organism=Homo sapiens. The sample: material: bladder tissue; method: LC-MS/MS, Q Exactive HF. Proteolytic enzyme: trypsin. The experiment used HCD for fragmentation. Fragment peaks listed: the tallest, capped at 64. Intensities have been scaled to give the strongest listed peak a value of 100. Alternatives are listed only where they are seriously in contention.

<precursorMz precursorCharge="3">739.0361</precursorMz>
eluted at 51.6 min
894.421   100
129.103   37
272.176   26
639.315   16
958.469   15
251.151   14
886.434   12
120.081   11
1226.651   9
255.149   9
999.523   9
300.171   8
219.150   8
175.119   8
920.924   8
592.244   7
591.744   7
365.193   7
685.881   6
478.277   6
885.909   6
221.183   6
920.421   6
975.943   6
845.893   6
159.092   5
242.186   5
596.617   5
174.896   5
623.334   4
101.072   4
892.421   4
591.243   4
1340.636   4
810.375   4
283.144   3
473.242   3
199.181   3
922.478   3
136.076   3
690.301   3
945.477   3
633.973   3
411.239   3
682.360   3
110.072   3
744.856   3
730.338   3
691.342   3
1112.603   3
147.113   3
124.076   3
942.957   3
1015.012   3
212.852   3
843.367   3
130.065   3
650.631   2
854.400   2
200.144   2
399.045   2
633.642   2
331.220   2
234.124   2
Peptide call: WLKPAMTQAQDEVEQERR (99%)
PTMs: none
Elemental formula: C94H151N29O31S
Precursor mass error: +0.6 ppm
Explained intensity: 47%
Backbone bonds with an ion: 9 of 17
Source protein: F-BAR and double SH3 domains protein 1 (FCHSD1, Q86WN1)
Residues: 406-423
Taxon: Homo sapiens
Residues whose order the peaks leave open: T7-D11, E12-E16
What each peak is: y15++ (894.421), a2 (272.176), y16+++ (639.315), y16++ (958.469), b2 (300.171), y1 (175.119), y15-NH3++ (885.909), y14++ (845.893), immonium W (159.092), int LK (242.186), y15+++ (596.617), immonium Q (101.072), y13++ (810.375), y7++ (473.242), y7 (945.477), b3-NH3 (411.239), y12++ (744.856), y17++ (1015.012), y2 (331.220)